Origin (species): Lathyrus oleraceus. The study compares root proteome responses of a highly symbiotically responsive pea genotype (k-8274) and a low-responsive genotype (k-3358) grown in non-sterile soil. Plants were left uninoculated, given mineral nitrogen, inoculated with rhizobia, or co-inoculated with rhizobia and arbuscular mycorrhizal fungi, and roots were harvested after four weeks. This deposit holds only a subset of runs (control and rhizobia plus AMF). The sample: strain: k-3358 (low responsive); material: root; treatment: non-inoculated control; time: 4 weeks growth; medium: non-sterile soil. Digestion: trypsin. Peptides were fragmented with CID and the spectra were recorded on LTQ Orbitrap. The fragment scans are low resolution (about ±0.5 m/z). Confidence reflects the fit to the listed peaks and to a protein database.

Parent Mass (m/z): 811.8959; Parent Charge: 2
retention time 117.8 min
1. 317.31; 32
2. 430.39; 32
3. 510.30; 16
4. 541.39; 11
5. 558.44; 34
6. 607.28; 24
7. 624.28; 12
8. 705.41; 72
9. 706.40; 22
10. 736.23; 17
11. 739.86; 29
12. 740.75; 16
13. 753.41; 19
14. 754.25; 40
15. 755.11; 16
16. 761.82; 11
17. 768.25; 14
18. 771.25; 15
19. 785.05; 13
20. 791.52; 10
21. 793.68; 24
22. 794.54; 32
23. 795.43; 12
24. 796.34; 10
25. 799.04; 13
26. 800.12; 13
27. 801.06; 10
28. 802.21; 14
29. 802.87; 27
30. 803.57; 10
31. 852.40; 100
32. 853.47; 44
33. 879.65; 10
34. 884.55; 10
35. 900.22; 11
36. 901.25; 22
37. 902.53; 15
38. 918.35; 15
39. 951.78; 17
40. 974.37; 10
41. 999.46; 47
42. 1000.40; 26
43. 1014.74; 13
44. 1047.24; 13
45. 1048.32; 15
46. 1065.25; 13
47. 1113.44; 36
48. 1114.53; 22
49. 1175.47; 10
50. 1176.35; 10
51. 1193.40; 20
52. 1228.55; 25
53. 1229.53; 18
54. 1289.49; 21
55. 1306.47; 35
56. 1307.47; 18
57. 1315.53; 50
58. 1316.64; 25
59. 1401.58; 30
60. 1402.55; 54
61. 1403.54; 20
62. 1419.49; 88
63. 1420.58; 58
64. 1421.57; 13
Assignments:
y3 +LGK	317.31
y4 +L	430.39
y5 +Q	558.44
y6 +F	705.41
y7 +F	852.40
y8 +F	999.46
y9 +N	1113.44
y10 +D	1228.55
y11 +S	1315.53
y12²⁺ +Y	739.86
y13²⁺ +G	768.25
b5	510.30
b6 +N	624.28
b7 +F	771.25
b8 +F	918.35
b9 +F	1065.25
b10 +Q	1193.40
b11 +L	1306.47
b12 +L	1419.49
b6-NH3	607.28
b8-H2O	900.22
b8-NH3	901.25
b9-H2O	1047.24
b9-NH3	1048.32
b10-H2O	1175.47
b11-NH3	1289.49
b12-H2O	1401.58
b12-NH3	1402.55
parent-H2O²⁺	802.87
y6 M+1	706.40
y7 M+1	853.47
y8 M+1	1000.40
y9 M+1	1114.53
y10 M+1	1229.53
b11 M+1	1307.47
y11 M+1	1316.64
b12-NH3 M+1	1403.54
b12 M+1	1420.58
Assignment: SGYSDNFFFQLLGK
Est. probability: 0.99
Mods: none; Calculated mass: 1621.7777 Da; Share of listed intensity explained: 75%; Backbone bonds with an ion: 12 of 13; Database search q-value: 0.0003; Protein match: Plant basic secretory protein (BSP) family protein (KIW84_065845, A0A9D5A7X9); Position in protein: 203-216; Protein's organism: Pisum sativum; Precursor neutral mass: 1621.777 Da; Stretches of unproven order: G13-K14